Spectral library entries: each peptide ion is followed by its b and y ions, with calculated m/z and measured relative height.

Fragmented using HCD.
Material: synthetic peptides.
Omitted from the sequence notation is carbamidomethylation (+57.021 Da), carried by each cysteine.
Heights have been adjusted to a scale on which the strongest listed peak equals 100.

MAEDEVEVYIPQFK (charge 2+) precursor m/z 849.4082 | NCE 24
147.113 [2.0%](y1)  203.085 [11.0%](b2)  294.181 [5.0%](y2)  332.127 [8.0%](b3)  422.240 [2.0%](y3)  447.154 [9.0%](b4)  519.293 [100.0%](y4)  576.197 [11.0%](b5)
632.377 [15.0%](y5)  675.265 [10.0%](b6)  795.440 [26.0%](y6)  804.308 [7.0%](b7)  894.508 [15.0%](y7)  903.376 [8.0%](b8)  1023.551 [26.0%](y8)  1066.440 [7.0%](b9)
1122.619 [12.0%](y9)  1179.524 [4.0%](b10)  1251.662 [3.0%](y10)  1366.689 [5.0%](y11)  1495.731 [2.0%](y12)

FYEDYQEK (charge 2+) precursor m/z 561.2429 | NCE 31
147.113 [4.0%](y1)  276.155 [11.0%](y2)  284.142 [14.0%](y4++)  311.139 [19.0%](b2)  404.214 [8.0%](y3)  440.182 [1.0%](b3)  487.709 [3.0%](y7++)  555.209 [1.0%](b4)
567.277 [28.0%](y4)  682.304 [30.0%](y5)  811.347 [100.0%](y6)  974.410 [39.0%](y7)

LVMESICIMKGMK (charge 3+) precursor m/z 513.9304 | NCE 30
147.113 [17.0%](y1)  213.160 [34.0%](b2)  335.175 [8.0%](y3)  434.216 [6.0%](y7++)  463.270 [6.0%](y4)  490.758 [8.0%](y8++)  534.274 [31.0%](y9++)  594.310 [14.0%](y5)
598.795 [33.0%](y10++)  664.316 [100.0%](y11++)  707.394 [12.0%](y6)  713.850 [16.0%](y12++)  867.425 [43.0%](y7)  980.509 [11.0%](y8)  1067.541 [32.0%](y9)  1196.584 [9.0%](y10)